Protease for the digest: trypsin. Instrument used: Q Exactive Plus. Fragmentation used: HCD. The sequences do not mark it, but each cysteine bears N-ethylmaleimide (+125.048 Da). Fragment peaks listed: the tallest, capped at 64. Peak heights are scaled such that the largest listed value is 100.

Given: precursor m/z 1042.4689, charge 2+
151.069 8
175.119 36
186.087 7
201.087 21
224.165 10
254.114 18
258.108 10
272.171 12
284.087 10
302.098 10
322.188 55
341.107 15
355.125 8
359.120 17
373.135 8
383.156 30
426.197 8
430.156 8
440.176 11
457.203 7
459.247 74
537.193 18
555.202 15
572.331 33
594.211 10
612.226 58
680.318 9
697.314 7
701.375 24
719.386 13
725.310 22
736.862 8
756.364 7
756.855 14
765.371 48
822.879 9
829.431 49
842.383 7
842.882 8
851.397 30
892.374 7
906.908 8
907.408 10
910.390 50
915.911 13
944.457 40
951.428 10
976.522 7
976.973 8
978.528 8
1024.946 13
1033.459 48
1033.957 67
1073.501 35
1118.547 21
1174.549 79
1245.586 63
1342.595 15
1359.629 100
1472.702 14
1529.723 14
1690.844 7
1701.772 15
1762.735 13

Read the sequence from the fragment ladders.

In neutral form, the 2+ precursor at m/z 1042.4689 has a mass of 2082.923 Da.

y series read C-terminus first; origin at water plus a proton (19.018):
y1 175.119: +156.101 = R
y2 322.188: +147.069 = F
y3 459.247: +137.059 = H
y4 572.331: +113.084 = L/I
y5 701.375: +129.044 = E
y6 829.431: +128.056 = Q
y7 944.457: +115.026 = D
y8 1073.501: +129.044 = E
y9 1174.549: +101.048 = T
y10 1245.586: +71.037 = A
y11 1359.629: +114.043 = N
y12 1472.702: +113.073 = L/I
y13 1529.723: +57.021 = G
y15 1701.772: +172.049 = possibly D + G
From the final y ion to the whole peptide (MH+): 382.16 = residues left unassigned

b-ion series, N-terminus onward, starting at 1.007 (a proton):
b? 254.114: +253.107 = residues left unassigned
b? 383.156: +129.042 = E
b? 440.176: +57.020 = G
b? 555.202: +115.026 = D
b? 612.226: +57.024 = G
b? 725.310: +113.084 = L/I
b? 910.390: +185.080 = possibly A + N, or G + Q

The steps fix [253.107 Da]EGDGLNATEDQELHFR, where a mass stands for residues that they leave open. Read L as L or I.

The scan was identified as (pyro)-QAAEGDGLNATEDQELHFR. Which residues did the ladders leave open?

253.107 Da is (pyro)-QAA, whose residues add up to 253.106.
Total: 2082.924 Da calculated, 2082.923 Da from the precursor.

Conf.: 99%
Peak assignments: 1359.629: y11, 1174.549: y9, 459.247: y3, 1033.957: precursor-NH3++, 1245.586: y10, 612.226: b7, 322.188: y2, 910.390: b10, 829.431: y6, 765.371: y13++, 1033.459: precursor-H2O++, 944.457: y7, 175.119: y1, 1073.501: y8, 572.331: y4, 383.156: b4, 851.397: y15++, 701.375: y5, 725.310: b8, 201.087: int. AE, 537.193: b6-H2O, 254.114: b3, 359.120: int. EGDG, 1342.595: y11-NH3, 555.202: b6, 1701.772: y15, 756.855: y13-NH3++, 1472.702: y12, 1529.723: y13, 915.911: y16++, 440.176: b5, 907.408: y16-NH3++, 594.211: b7-H2O, 951.428: y17++, 284.087: int. EGD-H2O, 258.108: int. QE, 302.098: int. EGD, 822.879: y14++, 680.318: y11++, 373.135: int. EDQ, 736.862: y12++, 355.125: int. EDQ-H2O, 906.908: y16-H2O++, 842.882: y15-NH3++, 756.364: y13-H2O++, 892.374: b10-H2O, 186.087: int. NA, 697.314: a8, 842.383: y15-H2O++